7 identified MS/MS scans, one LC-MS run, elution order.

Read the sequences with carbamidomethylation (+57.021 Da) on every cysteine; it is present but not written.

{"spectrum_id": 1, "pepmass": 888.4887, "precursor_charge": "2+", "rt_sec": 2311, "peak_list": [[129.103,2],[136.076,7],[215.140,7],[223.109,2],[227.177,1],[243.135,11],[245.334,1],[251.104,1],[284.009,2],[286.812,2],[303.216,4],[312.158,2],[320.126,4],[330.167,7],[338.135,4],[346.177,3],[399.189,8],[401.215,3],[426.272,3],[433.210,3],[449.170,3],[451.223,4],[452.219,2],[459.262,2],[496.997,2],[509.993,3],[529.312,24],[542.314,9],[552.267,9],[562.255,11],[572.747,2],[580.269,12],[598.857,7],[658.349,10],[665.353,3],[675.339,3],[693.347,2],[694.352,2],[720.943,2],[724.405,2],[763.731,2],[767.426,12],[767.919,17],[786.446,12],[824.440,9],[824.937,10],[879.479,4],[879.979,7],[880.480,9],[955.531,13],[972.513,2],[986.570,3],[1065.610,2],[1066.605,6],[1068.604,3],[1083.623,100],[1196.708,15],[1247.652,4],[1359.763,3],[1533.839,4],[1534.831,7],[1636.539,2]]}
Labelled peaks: y2 +RK 303.216, y4 +PE 529.312, y5 +E 658.349, y6 +K 786.446, y8 +SI 986.570, y9 +P 1083.623, y9++ 542.314, y10 +L 1196.708, y10++ 598.857, y11 +Y 1359.763, y13 +SS 1533.839, y13++ 767.426, b2 +LE 243.135, b3 +S 330.167, b5 +SY 580.269, b6 +L 693.347, b11 1247.652, y1-H2O 129.103, y9-H2O 1065.610, y9-NH3 1066.605, b3-H2O 312.158, b4-H2O 399.189, b5-H2O 562.255, b6-H2O 675.339, b9-H2O 972.513, a2 215.140, a5 552.267, a6 665.353, parent-H2O++ 879.479, parent-NH3++ 879.979, int. SY-CO 223.109, int. SY 251.104, int. SSY-H2O 320.126, int. SSY 338.135, int. PSIK 426.272, int. SSYL 451.223, imm(Y) 136.076, parent-NH3++ isotope 880.480, y13 isotope 1534.831
Best hit: LESSYLPSIKEPERK
Match probability: 99%
Protein: Deuterosome assembly protein 1 (DEUP1, Q05D60)
Neutral mass: 1774.963 Da
Order not fixed by the main ion series: L1-E2, S8-I9, P12-E13, R14-K15

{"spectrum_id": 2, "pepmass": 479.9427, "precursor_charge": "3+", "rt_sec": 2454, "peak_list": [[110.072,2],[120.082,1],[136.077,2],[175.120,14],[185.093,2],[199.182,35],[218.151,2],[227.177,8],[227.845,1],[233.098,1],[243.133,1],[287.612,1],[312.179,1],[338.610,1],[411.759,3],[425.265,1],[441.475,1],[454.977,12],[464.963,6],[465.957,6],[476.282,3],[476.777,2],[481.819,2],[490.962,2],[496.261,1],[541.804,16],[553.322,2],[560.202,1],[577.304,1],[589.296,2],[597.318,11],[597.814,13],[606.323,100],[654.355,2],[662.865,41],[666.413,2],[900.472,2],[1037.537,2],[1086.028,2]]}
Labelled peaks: y1 +R 175.120, y2 +H 312.179, y3 +L 425.265, y4 +Q 553.322, y5 +L 666.413, y6++ +R 411.759, y7++ +E 476.282, y8++ +M 541.804, y9++ +E 606.323, y10++ +I 662.865, b2 +II 227.177, y9-H2O++ 597.318, y9-NH3++ 597.814, y10-NH3++ 654.355, a2 199.182, imm(H) 110.072
Best hit: IIEMERLQLHR
Match probability: 99%
Protein: Deuterosome assembly protein 1 (DEUP1, Q05D60)
Neutral mass: 1436.806 Da
Order not fixed by the main ion series: none

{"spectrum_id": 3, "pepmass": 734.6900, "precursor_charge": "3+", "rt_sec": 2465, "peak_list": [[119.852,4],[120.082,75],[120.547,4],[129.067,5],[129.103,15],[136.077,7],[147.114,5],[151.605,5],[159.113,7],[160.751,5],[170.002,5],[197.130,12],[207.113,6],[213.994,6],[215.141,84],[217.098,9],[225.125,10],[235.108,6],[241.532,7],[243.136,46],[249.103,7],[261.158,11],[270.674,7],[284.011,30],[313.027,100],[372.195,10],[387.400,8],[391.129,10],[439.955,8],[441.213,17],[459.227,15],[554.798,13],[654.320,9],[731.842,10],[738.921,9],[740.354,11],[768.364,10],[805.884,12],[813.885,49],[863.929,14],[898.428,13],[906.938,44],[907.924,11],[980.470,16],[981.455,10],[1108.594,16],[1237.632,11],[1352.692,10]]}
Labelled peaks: y1 +K 147.114, y2 +N 261.158, y9 1108.594, y9++ 554.798, y13++ 813.885, y15++ +SV 906.938, y16++ +F 980.470, b2 +EL 243.136, y1-H2O 129.103, y15-NH3++ 898.428, b2-H2O 225.125, b3-H2O 372.195, b4-H2O 459.227, a2 215.141, int. FS-CO 207.113, int. FS-H2O 217.098, int. FS 235.108, int. M(+15.99)QD 391.129, imm(F) 120.082
Best hit: ELFSVM(+15.99)QDQPNHEKELNK
Match probability: 90%
Protein: Deuterosome assembly protein 1 (DEUP1, Q05D60)
Neutral mass: 2201.048 Da
Order not fixed by the main ion series: E1-L2, S4-V5, M6-Q9, P10-L16

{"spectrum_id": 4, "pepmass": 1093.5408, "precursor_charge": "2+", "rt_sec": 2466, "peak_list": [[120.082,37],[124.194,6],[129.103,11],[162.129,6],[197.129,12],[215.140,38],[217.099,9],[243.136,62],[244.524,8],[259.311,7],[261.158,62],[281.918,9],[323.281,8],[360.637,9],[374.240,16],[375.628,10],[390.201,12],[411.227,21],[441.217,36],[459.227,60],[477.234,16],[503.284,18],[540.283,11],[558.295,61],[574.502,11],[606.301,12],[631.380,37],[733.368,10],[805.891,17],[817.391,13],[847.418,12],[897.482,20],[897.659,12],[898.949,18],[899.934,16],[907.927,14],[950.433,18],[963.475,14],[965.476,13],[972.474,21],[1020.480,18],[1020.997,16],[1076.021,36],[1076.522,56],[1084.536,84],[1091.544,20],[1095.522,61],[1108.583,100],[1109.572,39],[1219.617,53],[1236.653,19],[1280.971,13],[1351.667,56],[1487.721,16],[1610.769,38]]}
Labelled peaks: y2 +NK 261.158, y3 +L 374.240, y4 +E 503.284, y5 +K 631.380, y7 +HE 897.482, y9 +PN 1108.583, y10 +Q 1236.653, y11 +D 1351.667, y13 +MQ 1610.769, y13++ 805.891, y15++ +SV 898.949, y16++ +F 972.474, b2 +EL 243.136, b3 +F 390.201, b4 +S 477.234, b8 950.433, b16++ 963.475, b17++ +N 1020.480, y1-H2O 129.103, y9-NH3 1091.544, y10-NH3 1219.617, b4-H2O 459.227, b5-H2O 558.295, b7-H2O 817.391, a2 215.140, parent-H2O++ 1084.536, int. PNHEK 606.301, imm(F) 120.082
Best hit: ELFSVMQDQPNHEKELNK
Match probability: 99%
Protein: Deuterosome assembly protein 1 (DEUP1, Q05D60)
Neutral mass: 2185.067 Da
Order not fixed by the main ion series: E1-L2, M6-Q7, P10-N11, H12-E13

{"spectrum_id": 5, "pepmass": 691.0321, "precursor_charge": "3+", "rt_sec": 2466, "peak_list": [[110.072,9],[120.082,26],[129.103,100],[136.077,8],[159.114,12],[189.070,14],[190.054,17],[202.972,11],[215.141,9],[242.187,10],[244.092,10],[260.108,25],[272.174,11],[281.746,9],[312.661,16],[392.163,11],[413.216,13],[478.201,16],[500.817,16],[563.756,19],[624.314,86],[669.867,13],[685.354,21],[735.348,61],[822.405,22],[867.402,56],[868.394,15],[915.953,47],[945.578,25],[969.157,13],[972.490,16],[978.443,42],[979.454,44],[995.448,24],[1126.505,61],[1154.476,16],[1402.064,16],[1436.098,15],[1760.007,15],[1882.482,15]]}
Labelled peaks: y3 +HEK 413.216, y5 +PN 624.314, y5++ 312.661, y7 +DQ 867.402, y8 +Q 995.448, y9 +M 1126.505, y9++ 563.756, b2 +KI 242.187, b8 945.578, y1-H2O 129.103, y6-NH3 735.348, y8-NH3 978.443, parent-NH3+++ 685.354, int. QD 244.092, int. MQ 260.108, imm(H) 110.072, imm(F) 120.082, y8-NH3 isotope 979.454
Best hit: KIKELFSVMQDQPNHEK
Match probability: 90%
Protein: Deuterosome assembly protein 1 (DEUP1, Q05D60)
Neutral mass: 2070.074 Da
Order not fixed by the main ion series: K1-I2, K3-V8, D11-Q12, P13-N14, H15-K17

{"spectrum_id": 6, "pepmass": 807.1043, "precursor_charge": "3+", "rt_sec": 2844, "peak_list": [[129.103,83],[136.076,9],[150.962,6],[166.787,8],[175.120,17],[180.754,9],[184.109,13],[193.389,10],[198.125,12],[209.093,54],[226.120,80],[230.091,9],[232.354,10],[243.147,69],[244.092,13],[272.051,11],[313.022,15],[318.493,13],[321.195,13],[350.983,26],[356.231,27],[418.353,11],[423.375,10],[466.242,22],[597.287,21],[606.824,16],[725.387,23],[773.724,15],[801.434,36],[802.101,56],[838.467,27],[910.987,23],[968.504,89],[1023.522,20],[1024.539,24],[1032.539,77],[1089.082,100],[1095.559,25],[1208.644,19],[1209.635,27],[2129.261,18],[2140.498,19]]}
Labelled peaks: y1 +R 175.120, y3 +YQ 466.242, y4 +M 597.287, y5 +K 725.387, y6 +L 838.467, y8 +QE 1095.559, y9 +L 1208.644, y14++ 910.987, y15++ +D 968.504, y16++ +Q 1032.539, y17++ +L 1089.082, b2 +NK 243.147, b3 +L 356.231, y16-H2O++ 1023.522, b2-NH3 226.120, parent-NH3+++ 801.434, int. QD 244.092, imm(Y) 136.076
Best hit: NKLQDENQKLLQELKMYQR
Match probability: 99%
Protein: Deuterosome assembly protein 1 (DEUP1, Q05D60)
Neutral mass: 2418.291 Da
Order not fixed by the main ion series: N1-K2, E6-L10, Q12-E13, Y17-Q18

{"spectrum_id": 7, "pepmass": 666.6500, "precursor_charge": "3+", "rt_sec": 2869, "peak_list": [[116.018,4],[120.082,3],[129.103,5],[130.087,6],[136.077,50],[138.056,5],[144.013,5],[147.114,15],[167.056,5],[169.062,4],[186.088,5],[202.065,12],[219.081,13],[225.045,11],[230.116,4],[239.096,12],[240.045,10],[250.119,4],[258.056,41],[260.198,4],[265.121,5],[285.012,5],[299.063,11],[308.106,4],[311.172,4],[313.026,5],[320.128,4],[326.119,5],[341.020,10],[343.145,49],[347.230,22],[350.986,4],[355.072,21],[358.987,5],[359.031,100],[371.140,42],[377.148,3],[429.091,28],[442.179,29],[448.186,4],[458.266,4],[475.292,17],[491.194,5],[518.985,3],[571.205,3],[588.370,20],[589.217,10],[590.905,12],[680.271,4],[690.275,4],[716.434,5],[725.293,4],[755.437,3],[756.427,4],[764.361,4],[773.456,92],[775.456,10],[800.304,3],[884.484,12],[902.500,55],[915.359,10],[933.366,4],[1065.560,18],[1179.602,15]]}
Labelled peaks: y1 +K 147.114, y2 +L 260.198, y3 +S 347.230, y4 +Q 475.292, y5 +L 588.370, y6 +Q 716.434, y7 +G 773.456, y8 +E 902.500, y9 +Y 1065.560, y10 +N 1179.602, y1-H2O 129.103, y1-NH3 130.087, y4-NH3 458.266, y7-H2O 755.437, y7-NH3 756.427, y8-H2O 884.484, b2-NH3 258.056, b3-NH3 371.140, b4-NH3 442.179, int. GQ 186.088, int. TQ 230.116, imm(Y) 136.077
Best hit: CNLAMTQNYEGQLQSLK
Match probability: 90%
Protein: Deuterosome assembly protein 1 (DEUP1, Q05D60)
Neutral mass: 1996.928 Da
Order not fixed by the main ion series: C1-Q7

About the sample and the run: The specimen is from Homo sapiens. Proteolysis: trypsin. The data were collected using HCD fragmentation.